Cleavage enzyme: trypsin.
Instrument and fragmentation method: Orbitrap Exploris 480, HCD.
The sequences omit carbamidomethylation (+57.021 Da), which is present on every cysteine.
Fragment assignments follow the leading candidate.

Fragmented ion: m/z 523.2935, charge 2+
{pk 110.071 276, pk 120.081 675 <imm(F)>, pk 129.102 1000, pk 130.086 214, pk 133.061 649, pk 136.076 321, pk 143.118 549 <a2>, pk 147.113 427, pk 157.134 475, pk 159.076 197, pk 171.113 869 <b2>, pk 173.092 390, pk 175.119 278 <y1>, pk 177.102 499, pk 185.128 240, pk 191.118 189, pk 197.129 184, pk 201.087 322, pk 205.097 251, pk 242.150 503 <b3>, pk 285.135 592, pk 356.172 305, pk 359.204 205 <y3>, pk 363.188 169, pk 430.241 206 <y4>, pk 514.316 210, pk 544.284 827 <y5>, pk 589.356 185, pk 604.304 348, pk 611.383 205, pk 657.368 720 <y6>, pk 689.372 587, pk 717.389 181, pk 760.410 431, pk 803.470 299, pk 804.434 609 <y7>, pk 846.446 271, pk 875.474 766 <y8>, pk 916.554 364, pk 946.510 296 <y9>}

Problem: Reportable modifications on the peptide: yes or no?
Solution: No, nothing to report.

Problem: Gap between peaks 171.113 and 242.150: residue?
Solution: The peaks are 71.037 apart, matching alanine (A) with residue mass 71.037.

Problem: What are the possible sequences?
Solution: VAAFINAPSR, 99%

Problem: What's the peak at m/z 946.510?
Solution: m/z 946.510 = y9; the last 9 residues (AAFINAPSR), charge 1+.